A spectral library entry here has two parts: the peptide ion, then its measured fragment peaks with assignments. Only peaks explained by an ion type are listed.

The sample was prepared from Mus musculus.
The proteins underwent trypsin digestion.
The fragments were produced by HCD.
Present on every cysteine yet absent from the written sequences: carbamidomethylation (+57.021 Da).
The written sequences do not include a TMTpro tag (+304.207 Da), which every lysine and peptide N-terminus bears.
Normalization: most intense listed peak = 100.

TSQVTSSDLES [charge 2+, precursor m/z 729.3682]
  mz=201.123 int=10 annotation=internal-VT
  mz=217.082 int=22 annotation=y_2-H2O
  mz=229.118 int=9 annotation=internal-DL
  mz=243.134 int=15 annotation=internal-LE
  mz=391.145 int=15 annotation=internal-TSSD
  mz=406.260 int=7 annotation=b_1
  mz=593.359 int=8 annotation=a_3
  mz=621.352 int=67 annotation=b_3
  mz=720.420 int=100 annotation=b_4
  mz=821.467 int=41 annotation=b_5
  mz=890.491 int=11 annotation=b_6-H2O
  mz=908.502 int=9 annotation=b_6
  mz=1110.558 int=94 annotation=b_8
  mz=1223.642 int=10 annotation=b_9
Chance of being right: 99%

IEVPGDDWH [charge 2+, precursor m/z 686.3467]
  mz=156.077 int=100 annotation=y_1
  mz=159.092 int=26 annotation=Imm-W
  mz=270.108 int=3 annotation=internal-PGD
  mz=305.214 int=3 annotation=tag ion
  mz=324.145 int=6 annotation=y_2-H2O
  mz=342.156 int=25 annotation=y_2
  mz=385.135 int=12 annotation=internal-PGDD
  mz=390.303 int=6 annotation=a_1
  mz=418.298 int=14 annotation=b_1
  mz=457.183 int=6 annotation=y_3
  mz=519.346 int=2 annotation=a_2
  mz=547.341 int=31 annotation=b_2
  mz=571.214 int=5 annotation=internal-PGDDW
  mz=618.414 int=7 annotation=a_3
  mz=629.232 int=2 annotation=y_5
  mz=646.409 int=63 annotation=b_3
  mz=677.340 int=6 annotation=parent-H2O 2+
  mz=708.273 int=4 annotation=y_6-H2O
  mz=726.283 int=30 annotation=y_6
  mz=743.462 int=2 annotation=b_4
  mz=800.484 int=2 annotation=b_5
  mz=825.351 int=4 annotation=y_7
  mz=915.510 int=11 annotation=b_6
  mz=936.382 int=2 annotation=y_8-H2O
  mz=954.393 int=2 annotation=y_8
  mz=1012.529 int=1 annotation=b_7-H2O
  mz=1030.537 int=56 annotation=b_7
  mz=1188.621 int=10 annotation=a_8
  mz=1216.620 int=25 annotation=b_8
Chance of being right: 99%

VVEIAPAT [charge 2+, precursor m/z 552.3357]
  mz=141.102 int=16 annotation=internal-AP-CO
  mz=169.097 int=22 annotation=internal-AP
  mz=173.092 int=28 annotation=y_2-H2O
  mz=191.103 int=2 annotation=y_2
  mz=240.134 int=2 annotation=internal-APA
  mz=270.145 int=85 annotation=y_3-H2O
  mz=288.155 int=31 annotation=y_3
  mz=305.214 int=4 annotation=tag ion
  mz=341.181 int=4 annotation=y_4-H2O
  mz=359.192 int=2 annotation=y_4
  mz=376.288 int=4 annotation=a_1
  mz=404.283 int=18 annotation=b_1
  mz=503.351 int=11 annotation=b_2
  mz=543.333 int=2 annotation=parent-H2O 2+
  mz=604.400 int=3 annotation=a_3
  mz=632.394 int=65 annotation=b_3
  mz=717.483 int=5 annotation=a_4
  mz=745.478 int=60 annotation=b_4
  mz=788.517 int=4 annotation=a_5
  mz=798.504 int=2 annotation=b_5-H2O
  mz=816.515 int=100 annotation=b_5
Chance of being right: 99%

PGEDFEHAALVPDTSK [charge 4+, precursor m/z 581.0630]
  mz=120.081 int=6 annotation=Imm-F
  mz=161.092 int=2 annotation=internal-TS-CO
  mz=171.077 int=2 annotation=internal-TS-H2O
  mz=185.092 int=7 annotation=internal-PD-CO
  mz=189.087 int=2 annotation=internal-TS
  mz=213.087 int=19 annotation=internal-PD
  mz=217.082 int=1 annotation=internal-DT
  mz=269.681 int=4 annotation=y_2 2+
  mz=296.124 int=4 annotation=internal-PDT-H2O
  mz=305.213 int=2 annotation=tag ion
  mz=311.198 int=1 annotation=y_3-H2O 2+
  mz=314.135 int=6 annotation=internal-PDT
  mz=320.204 int=2 annotation=y_3 2+
  mz=368.713 int=3 annotation=y_4-H2O 2+
  mz=417.239 int=18 annotation=y_5-H2O 2+
  mz=426.245 int=14 annotation=y_5 2+
  mz=451.322 int=32 annotation=y_1
  mz=520.343 int=2 annotation=y_2-H2O
  mz=538.354 int=30 annotation=y_2
  mz=558.769 int=25 annotation=b_7 2+
  mz=588.334 int=1 annotation=b_3
  mz=594.288 int=39 annotation=b_8 2+
  mz=620.801 int=1 annotation=b_9-H2O 2+
  mz=621.390 int=2 annotation=y_3-H2O
  mz=629.805 int=100 annotation=b_9 2+
  mz=639.402 int=14 annotation=y_3
  mz=686.348 int=76 annotation=b_10 2+
  mz=703.361 int=6 annotation=b_4
  mz=735.882 int=28 annotation=b_11 2+
  mz=736.425 int=4 annotation=y_4-H2O
  mz=754.429 int=11 annotation=y_4
  mz=833.471 int=5 annotation=y_5-H2O
  mz=841.923 int=5 annotation=b_13 2+
  mz=850.428 int=3 annotation=b_5
  mz=851.484 int=4 annotation=y_5
  mz=979.472 int=15 annotation=b_6
  mz=1116.531 int=1 annotation=b_7
Chance of being right: 99%